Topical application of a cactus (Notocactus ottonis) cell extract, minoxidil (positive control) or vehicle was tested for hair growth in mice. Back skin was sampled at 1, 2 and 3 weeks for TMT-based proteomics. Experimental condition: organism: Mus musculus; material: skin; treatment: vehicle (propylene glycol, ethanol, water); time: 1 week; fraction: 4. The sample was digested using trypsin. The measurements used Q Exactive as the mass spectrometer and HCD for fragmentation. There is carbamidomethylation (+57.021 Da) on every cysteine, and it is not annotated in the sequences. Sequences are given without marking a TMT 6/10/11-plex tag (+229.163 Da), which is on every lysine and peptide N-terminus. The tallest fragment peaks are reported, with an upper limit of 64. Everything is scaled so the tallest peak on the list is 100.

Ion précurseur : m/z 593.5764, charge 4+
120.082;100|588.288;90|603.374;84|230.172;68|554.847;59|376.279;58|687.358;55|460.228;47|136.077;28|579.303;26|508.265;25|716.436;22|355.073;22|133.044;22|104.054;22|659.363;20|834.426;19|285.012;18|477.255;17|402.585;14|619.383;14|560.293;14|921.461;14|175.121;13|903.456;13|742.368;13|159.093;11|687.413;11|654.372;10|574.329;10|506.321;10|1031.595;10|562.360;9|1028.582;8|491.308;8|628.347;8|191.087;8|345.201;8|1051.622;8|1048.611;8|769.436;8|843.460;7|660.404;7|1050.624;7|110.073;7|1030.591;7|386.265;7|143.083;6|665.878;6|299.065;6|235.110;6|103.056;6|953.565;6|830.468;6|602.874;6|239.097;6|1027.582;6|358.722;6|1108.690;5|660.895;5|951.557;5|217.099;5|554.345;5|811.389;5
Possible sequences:
1) DDQVFSMNPPKYDK | confident, 99%
Mods: only the fixed ones | Theoretical neutral mass: 2370.2498 Da | Intensity explained: 66% | Bond coverage: 12 of 13 | Precursor neutral mass: 2370.276 Da | Residues the ladder does not order: M7-N8
Peak identities:
104.05  M immonium
120.08  F immonium
136.08  Y immonium
217.10  int FS-H2O
230.17  cleaved tag
235.11  int FS
345.20  b1
376.28  y1
402.59  y6+++
460.23  b2
491.31  y2
506.32  y4++
554.85  y5++
560.29  a3
588.29  b3
603.37  y6++
654.37  y3
659.36  a4
687.36  b4
769.44  y9++
830.47  int PPKYD
834.43  b5
903.46  b6-H2O
921.46  b6
1108.69  y5